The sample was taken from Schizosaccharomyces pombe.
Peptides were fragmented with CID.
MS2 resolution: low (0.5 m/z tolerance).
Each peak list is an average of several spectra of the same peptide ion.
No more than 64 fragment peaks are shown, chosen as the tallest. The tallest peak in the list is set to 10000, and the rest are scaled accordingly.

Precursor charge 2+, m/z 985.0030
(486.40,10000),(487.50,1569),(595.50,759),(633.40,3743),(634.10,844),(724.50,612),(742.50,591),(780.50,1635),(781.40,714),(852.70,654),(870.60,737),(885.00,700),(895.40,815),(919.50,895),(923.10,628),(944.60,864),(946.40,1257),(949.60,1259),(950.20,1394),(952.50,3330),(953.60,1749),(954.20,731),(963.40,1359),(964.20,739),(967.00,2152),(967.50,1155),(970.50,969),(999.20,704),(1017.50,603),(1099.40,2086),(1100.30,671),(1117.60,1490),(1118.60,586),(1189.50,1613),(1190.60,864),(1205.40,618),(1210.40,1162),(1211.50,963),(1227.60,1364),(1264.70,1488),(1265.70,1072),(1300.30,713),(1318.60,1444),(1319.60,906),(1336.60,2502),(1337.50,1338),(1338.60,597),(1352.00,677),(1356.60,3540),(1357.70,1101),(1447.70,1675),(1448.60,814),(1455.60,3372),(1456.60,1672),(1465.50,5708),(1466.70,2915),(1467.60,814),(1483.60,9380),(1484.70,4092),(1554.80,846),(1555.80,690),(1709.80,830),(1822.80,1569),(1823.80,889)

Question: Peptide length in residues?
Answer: It contains 17 residues.

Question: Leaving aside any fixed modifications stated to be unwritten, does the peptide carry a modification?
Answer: Yes. Modification entry: oxidation on M9.

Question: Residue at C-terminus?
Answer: The residue is lysine (K).

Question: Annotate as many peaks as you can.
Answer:
y_4: 486.40
y_5: 633.40
y_6: 780.50
y_7: 895.40
y_8: 952.50
y_9: 1099.40
y_10: 1227.60
y_11: 1356.60
y_12: 1455.60
y_13: 1554.80
y_15^2: 885.00
b_7: 742.50
b_8: 870.60
b_9: 1017.50
b_11: 1189.50
b_12: 1336.60
b_13: 1483.60
b_15: 1709.80
b_16: 1822.80
y_16-H2O^2: 919.50
b_6-H2O: 595.50
b_7-H2O: 724.50
b_8-H2O: 852.70
b_12-H2O: 1318.60
y_4+i: 487.50
y_6+i: 781.40
y_8+i: 953.60
y_9+i: 1100.30
b_11+i: 1190.60
b_12+i: 1337.50
y_11+i: 1357.70
y_12+i: 1456.60
b_13+i: 1484.70
y_13+i: 1555.80
b_16+i: 1823.80

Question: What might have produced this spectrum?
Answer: LSLTVVEQM[+15.9949]GDFFPELK (confidence 0.99)

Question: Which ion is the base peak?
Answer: The peak at m/z 486.40 belongs to y_4, i.e. the last 4 residues (PELK), charge 1+.

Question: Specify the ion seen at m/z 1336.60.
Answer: That's b_12 at m/z 1336.60, in other words the first 12 residues (LSLTVVEQMGDF), charge 1+.

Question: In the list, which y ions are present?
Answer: y4, y5, y6, y7, y8, y9, y10, y11, y12, y13 and y15.

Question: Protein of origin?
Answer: Alanine--tRNA ligase (ala1, O13914), residues 355 to 371.